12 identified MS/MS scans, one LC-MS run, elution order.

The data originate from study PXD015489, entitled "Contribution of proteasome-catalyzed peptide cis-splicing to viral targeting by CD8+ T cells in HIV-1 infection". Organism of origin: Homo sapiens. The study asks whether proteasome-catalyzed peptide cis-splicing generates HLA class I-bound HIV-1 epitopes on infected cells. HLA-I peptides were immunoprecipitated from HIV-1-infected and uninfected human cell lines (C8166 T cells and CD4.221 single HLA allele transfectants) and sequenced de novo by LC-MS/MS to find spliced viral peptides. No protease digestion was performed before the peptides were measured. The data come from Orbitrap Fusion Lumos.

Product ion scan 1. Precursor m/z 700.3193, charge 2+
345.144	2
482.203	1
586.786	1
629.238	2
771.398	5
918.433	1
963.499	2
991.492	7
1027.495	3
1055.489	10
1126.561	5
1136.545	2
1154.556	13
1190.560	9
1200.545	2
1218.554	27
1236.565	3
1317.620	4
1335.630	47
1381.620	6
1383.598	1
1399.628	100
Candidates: {"RELEKDM(ox)HYY": "fairly high, 90%"}
Assignments: 345.144 [y2], 482.203 [y3], 629.238 [y4], 771.398 [b6], 918.433 [b7], 991.492 [b8-CH4SO], 1027.495 [a8], 1055.489 [b8], 1154.556 [b9-CH4SO], 1190.560 [a9], 1200.545 [b9-H2O], 1218.554 [b9], 1399.628 [parent]

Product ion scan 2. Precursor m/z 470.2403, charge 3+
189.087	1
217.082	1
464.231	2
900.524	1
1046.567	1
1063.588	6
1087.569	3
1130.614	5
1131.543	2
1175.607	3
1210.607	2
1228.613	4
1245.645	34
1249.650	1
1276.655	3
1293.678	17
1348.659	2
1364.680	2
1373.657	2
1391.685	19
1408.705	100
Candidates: {"DTERRYHLRY": "fairly high, 90%"}
Assignments: 189.087 [a2], 217.082 [b2], 464.231 [parent-H2O^3+], 1046.567 [y7-NH3], 1063.588 [y7], 1175.607 [y8-NH3], 1210.607 [b9-NH3], 1276.655 [y9-NH3], 1293.678 [y9], 1408.705 [parent]

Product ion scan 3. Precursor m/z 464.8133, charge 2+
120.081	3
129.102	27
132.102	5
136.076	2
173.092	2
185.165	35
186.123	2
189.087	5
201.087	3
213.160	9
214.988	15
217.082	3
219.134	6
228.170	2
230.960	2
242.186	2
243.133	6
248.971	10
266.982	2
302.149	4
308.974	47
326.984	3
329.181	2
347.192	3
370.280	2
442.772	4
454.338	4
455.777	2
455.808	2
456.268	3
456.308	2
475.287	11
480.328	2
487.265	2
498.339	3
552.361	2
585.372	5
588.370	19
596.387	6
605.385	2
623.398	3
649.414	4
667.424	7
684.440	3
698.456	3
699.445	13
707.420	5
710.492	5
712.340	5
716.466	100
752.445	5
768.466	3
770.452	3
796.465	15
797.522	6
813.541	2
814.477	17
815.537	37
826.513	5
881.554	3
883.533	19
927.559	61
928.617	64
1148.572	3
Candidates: {"LVKIKQSL": "high, 99%"}
Assignments: 132.102 [y1], 185.165 [a2], 213.160 [b2], 219.134 [y2], 329.181 [y3-H2O], 347.192 [y3], 370.280 [int. KIK], 454.338 [b4], 455.808 [parent-H2O^2+], 475.287 [y4], 498.339 [int. KIKQ], 588.370 [y5], 698.456 [y6-H2O], 699.445 [y6-NH3], 710.492 [b6], 716.466 [y6], 797.522 [b7], 815.537 [y7], 928.617 [parent]

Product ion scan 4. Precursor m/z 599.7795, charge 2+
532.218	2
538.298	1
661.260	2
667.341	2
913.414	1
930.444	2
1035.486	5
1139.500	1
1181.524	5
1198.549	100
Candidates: {"REMDELRSY": "fairly high, 90%"}
Assignments: 532.218 [b4], 538.298 [y4], 661.260 [b5], 667.341 [y5], 913.414 [y7], 930.444 [b7], 1198.549 [parent]

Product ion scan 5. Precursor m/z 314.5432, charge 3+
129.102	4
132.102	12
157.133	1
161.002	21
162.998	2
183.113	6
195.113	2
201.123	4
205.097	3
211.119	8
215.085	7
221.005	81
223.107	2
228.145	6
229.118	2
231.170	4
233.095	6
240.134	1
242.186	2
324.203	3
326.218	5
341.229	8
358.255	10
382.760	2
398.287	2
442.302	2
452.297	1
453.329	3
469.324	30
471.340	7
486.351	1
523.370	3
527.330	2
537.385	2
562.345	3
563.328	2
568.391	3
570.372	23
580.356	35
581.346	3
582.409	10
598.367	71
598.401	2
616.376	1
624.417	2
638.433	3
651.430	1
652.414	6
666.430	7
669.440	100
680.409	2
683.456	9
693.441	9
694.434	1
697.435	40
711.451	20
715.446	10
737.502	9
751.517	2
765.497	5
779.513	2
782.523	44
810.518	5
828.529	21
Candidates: {"IARLKEVL": "fairly high, 90%", "KIREALVL": "very low, 5%"}
Assignments (first sequence): 132.102 [y1], 157.133 [a2], 231.170 [y2], 324.203 [b3-NH3], 341.229 [b3], 582.409 [b5], 683.456 [a6], 693.441 [b6-H2O], 711.451 [b6], 782.523 [a7], 810.518 [b7], 828.529 [y7]

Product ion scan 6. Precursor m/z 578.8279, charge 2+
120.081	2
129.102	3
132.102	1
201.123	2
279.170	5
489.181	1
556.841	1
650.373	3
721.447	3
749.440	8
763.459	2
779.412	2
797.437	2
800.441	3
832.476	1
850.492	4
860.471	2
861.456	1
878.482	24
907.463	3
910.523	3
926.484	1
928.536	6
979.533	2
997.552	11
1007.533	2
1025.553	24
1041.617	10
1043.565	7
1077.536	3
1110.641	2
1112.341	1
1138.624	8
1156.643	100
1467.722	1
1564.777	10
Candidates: {"DLKRHVEFL": "high, 99%"}
Assignments: 120.081 [imm. F], 132.102 [y1], 201.123 [a2], 279.170 [y2], 650.373 [b5], 721.447 [a6], 749.440 [b6], 800.441 [y6], 850.492 [a7], 860.471 [b7-H2O], 861.456 [b7-NH3], 878.482 [b7], 910.523 [y7-H2O], 928.536 [y7], 997.552 [a8], 1007.533 [b8-H2O], 1025.553 [b8], 1041.617 [y8], 1156.643 [parent]

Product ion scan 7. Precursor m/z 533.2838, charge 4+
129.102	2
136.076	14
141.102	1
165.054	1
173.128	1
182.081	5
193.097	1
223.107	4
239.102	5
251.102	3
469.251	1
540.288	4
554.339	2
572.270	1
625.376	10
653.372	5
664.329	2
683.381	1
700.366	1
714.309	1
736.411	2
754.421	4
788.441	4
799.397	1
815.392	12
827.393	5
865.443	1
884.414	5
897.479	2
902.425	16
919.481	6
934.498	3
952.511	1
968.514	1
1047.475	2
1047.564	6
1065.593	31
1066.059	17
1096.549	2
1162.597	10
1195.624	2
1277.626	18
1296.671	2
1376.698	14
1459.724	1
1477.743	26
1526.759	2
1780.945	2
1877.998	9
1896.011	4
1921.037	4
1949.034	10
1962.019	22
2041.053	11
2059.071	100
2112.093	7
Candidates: {"APNRTITVDDKMSLRLHY": "high, 99%"}
Assignments: 136.076 [imm. Y], 141.102 [a2], 182.081 [y1], 469.251 [int. PNRT], 540.288 [b5], 625.376 [a6], 653.372 [b6], 683.381 [int. PNRTIT], 736.411 [b7-H2O], 754.421 [b7], 788.441 [y6], 897.479 [b16-H2O^2+], 919.481 [y7], 968.514 [b9], 1162.597 [y9], 1277.626 [y10], 1376.698 [y11], 1459.724 [y12-H2O], 1477.743 [y12], 1921.037 [a17], 1949.034 [b17], 1962.019 [y16], 2041.053 [y17-H2O], 2059.071 [y17]
Apparently also in the isolation window: YSDKYGLGY [z=2] - 239.102 [y2], 251.102 [b2], 572.270 [y5], 700.366 [y6], 714.309 [b6], 815.392 [y7], 827.393 [b7], 884.414 [b8], 902.425 [y8]

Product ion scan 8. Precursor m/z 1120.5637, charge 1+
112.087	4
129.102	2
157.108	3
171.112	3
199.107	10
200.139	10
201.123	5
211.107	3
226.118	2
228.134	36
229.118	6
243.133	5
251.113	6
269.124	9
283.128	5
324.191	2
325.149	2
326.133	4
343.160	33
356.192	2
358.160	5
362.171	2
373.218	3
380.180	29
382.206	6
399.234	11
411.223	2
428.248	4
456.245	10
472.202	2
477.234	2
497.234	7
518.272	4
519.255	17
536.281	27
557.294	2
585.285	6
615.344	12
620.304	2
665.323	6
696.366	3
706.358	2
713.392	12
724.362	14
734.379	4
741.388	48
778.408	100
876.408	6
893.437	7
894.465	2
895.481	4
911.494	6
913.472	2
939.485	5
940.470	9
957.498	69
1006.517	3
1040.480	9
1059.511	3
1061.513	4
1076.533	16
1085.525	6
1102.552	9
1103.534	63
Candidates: {"NLDIERPTY": "high, 99%"}
Assignments: 112.087 [imm. R-NH3], 171.112 [int. PT-CO], 199.107 [int. PT], 200.139 [a2], 201.123 [int. LD-CO], 228.134 [b2], 229.118 [int. LD], 243.133 [int. IE], 283.128 [y2], 343.160 [b3], 358.160 [int. DIE], 362.171 [y3-H2O], 380.180 [y3], 399.234 [int. IER], 428.248 [a4], 456.245 [b4], 518.272 [y4-H2O], 519.255 [y4-NH3], 536.281 [y4], 557.294 [a5], 585.285 [b5], 665.323 [y5], 713.392 [a6], 724.362 [b6-NH3], 741.388 [b6], 778.408 [y6], 876.408 [y7-NH3], 893.437 [y7], 911.494 [a8], 939.485 [b8], 1006.517 [y8], 1102.552 [parent-H2O], 1103.534 [parent-NH3]

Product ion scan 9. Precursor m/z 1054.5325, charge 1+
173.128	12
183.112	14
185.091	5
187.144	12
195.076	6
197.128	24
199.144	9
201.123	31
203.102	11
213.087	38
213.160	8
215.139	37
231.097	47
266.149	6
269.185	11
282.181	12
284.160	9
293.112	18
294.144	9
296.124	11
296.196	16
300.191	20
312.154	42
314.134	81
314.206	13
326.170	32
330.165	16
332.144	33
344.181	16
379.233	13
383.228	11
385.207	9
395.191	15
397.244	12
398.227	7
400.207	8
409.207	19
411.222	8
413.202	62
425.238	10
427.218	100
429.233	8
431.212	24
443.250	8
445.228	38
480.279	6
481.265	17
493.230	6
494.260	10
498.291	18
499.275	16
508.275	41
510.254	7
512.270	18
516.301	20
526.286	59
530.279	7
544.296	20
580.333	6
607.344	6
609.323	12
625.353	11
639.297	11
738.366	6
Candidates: {"LTETVVTEY": "high, 99%"}
Assignments: 187.144 [a2], 215.139 [b2], 282.181 [int. TVV-H2O], 293.112 [y2-H2O], 300.191 [int. TVV], 312.154 [int. ETV-H2O], 314.134 [int. TET-H2O], 330.165 [int. ETV], 332.144 [int. TET], 344.181 [b3], 427.218 [b4-H2O], 429.233 [int. ETVV], 431.212 [int. TETV], 445.228 [b4], 493.230 [y4-H2O], 516.301 [a5], 526.286 [b5-H2O], 544.296 [b5], 625.353 [b6-H2O]

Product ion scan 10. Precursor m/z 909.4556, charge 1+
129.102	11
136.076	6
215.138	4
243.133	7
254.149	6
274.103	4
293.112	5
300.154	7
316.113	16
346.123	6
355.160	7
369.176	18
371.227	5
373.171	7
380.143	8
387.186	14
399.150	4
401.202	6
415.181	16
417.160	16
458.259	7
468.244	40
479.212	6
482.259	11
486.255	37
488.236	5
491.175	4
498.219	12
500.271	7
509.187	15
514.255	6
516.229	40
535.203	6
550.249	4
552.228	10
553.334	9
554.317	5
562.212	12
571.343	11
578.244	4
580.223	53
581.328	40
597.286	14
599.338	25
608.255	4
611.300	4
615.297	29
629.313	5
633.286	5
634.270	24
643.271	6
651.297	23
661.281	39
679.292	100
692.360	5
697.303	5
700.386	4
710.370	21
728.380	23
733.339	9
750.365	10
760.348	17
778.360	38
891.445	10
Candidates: {"VLDGTIEY": "fairly high, 95%"}
Assignments: 136.076 [imm. Y], 274.103 [int. DGT], 293.112 [y2-H2O], 387.186 [int. LDGT], 401.202 [int. GTIE], 458.259 [a5], 468.244 [b5-H2O], 486.255 [b5], 571.343 [a6], 581.328 [b6-H2O], 599.338 [b6], 679.292 [y6-H2O], 697.303 [y6], 700.386 [a7], 710.370 [b7-H2O], 728.380 [b7], 891.445 [parent-H2O]

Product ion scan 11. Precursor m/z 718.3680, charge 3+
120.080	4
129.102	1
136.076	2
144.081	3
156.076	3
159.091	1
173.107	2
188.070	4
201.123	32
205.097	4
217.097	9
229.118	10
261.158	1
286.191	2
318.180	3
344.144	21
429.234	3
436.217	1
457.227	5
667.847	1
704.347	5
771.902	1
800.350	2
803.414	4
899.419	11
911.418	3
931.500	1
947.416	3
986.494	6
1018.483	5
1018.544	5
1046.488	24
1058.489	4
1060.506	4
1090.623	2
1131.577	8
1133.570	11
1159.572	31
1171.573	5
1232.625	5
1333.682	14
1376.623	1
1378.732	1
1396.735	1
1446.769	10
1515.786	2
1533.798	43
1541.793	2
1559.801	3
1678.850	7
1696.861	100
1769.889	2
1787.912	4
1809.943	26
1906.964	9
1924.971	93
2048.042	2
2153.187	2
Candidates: {"DIDIYSLTVDSKVSSRFAH": "high, 99%"}
Assignments: 120.080 [imm. F], 136.076 [imm. Y], 156.076 [y1], 201.123 [a2], 229.118 [b2], 344.144 [b3], 429.234 [a4], 457.227 [b4], 704.347 [y6], 803.414 [y7], 931.500 [y8], 1018.544 [y9], 1133.570 [y10], 1232.625 [y11], 1333.682 [y12], 1446.769 [y13], 1515.786 [y14-H2O], 1533.798 [y14], 1678.850 [y15-H2O], 1696.861 [y15], 1809.943 [y16], 1906.964 [y17-H2O], 1924.971 [y17]

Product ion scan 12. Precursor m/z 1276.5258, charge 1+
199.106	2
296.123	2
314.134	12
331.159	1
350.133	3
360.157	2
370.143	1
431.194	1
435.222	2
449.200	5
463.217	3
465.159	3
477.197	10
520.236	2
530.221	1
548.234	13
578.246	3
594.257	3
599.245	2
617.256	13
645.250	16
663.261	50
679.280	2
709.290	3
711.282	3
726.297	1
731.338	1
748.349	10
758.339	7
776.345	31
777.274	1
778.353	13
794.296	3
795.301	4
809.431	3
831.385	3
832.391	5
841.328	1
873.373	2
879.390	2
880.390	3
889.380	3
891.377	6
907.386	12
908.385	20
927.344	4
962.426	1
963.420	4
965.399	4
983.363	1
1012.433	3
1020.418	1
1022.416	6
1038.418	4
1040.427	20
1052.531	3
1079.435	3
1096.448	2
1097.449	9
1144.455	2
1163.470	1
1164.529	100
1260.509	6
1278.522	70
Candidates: {"PTDYADIMMGY": "high, 99%"}
Assignments: 199.106 [b2], 314.134 [b3], 350.133 [int. DYA], 360.157 [int. DIM], 370.143 [y3], 431.194 [int. ADIM], 449.200 [a4], 463.217 [int. YADI], 465.159 [int. DYAD], 477.197 [b4], 520.236 [a5], 530.221 [b5-H2O], 548.234 [b5], 645.250 [b6-H2O], 663.261 [b6], 711.282 [y6-H2O], 748.349 [a7], 758.339 [b7-H2O], 776.345 [b7], 879.390 [a8], 889.380 [b8-H2O], 907.386 [b8], 1020.418 [b9-H2O], 1038.418 [b9]